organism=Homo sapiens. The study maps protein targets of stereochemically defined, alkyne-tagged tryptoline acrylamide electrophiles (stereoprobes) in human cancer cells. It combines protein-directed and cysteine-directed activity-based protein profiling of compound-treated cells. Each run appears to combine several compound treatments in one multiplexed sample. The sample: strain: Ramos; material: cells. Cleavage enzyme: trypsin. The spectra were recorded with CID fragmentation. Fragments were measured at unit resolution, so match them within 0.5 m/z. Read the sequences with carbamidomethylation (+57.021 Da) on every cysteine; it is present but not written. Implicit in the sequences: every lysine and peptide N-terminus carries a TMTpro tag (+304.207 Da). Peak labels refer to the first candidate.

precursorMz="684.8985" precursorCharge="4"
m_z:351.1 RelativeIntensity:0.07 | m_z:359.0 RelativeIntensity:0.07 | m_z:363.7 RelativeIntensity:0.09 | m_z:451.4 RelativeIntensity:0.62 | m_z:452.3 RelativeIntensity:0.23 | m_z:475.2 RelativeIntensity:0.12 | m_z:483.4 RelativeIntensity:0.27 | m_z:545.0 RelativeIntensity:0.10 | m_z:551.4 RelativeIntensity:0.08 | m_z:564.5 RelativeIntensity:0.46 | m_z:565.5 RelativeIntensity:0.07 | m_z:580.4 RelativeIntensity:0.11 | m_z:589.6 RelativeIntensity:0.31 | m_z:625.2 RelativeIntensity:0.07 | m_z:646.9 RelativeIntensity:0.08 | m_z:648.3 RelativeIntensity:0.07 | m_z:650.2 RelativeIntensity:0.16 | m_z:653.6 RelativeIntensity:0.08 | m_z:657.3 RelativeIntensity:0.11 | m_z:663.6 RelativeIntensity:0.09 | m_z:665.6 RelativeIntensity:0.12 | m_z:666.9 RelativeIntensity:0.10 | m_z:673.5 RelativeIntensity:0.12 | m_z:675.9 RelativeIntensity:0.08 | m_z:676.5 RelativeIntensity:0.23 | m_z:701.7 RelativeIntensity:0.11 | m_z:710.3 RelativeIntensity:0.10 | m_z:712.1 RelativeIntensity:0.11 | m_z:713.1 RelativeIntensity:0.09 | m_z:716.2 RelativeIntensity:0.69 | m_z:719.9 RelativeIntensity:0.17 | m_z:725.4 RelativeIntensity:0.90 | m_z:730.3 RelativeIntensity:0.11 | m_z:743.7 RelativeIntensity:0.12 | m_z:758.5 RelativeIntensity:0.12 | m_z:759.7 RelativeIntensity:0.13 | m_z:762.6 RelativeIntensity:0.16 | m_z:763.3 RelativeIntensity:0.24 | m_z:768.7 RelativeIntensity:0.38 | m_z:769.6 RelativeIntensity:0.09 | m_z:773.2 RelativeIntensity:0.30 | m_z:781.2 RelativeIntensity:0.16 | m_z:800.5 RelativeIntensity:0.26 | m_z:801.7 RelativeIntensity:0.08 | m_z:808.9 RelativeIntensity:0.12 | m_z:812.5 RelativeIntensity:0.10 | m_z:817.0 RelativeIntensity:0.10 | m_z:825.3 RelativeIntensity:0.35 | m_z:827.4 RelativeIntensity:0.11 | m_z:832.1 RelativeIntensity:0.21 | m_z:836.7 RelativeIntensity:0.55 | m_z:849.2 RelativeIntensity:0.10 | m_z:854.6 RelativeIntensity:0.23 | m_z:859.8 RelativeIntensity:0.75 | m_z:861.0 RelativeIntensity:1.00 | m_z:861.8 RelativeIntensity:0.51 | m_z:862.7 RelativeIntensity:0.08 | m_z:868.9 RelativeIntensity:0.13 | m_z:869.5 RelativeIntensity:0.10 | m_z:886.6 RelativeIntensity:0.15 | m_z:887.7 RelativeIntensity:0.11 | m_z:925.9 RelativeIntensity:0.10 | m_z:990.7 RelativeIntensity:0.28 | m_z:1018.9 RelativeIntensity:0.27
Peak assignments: 451.4 -> y1 +K; 564.5 -> y2 +I; 701.7 -> y3 +H; 351.1 -> y3++; 758.5 -> y4 +G; 545.0 -> y7++ +SNE; 886.6 -> y13++; 483.4 -> b3++ +DLK; 589.6 -> b5++ +PD; 712.1 -> b7++ +NM; 768.7 -> b8++ +L; 825.3 -> b9++ +I; 868.9 -> b10++ +S; 925.9 -> b11++ +N; 1018.9 -> b13++ +EG; 725.4 -> b14+++ +H; 869.5 -> y5-H2O; 452.3 -> y1 13C; 565.5 -> y2 13C
Putative IDs:
#1 DLKPDNMLISNEGHIK	99%
Monoisotopic mass: 2735.5462 Da | Precursor error: +6.8 ppm | Bonds covered: 11 of 15 | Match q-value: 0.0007 | Source protein: Serine/threonine-protein kinase greatwall (MASTL, Q96GX5) | Organism: Homo sapiens | Precursor neutral mass: 2735.565 Da | Order not shown by the fragments: D1-K3, P4-D5, N6-M7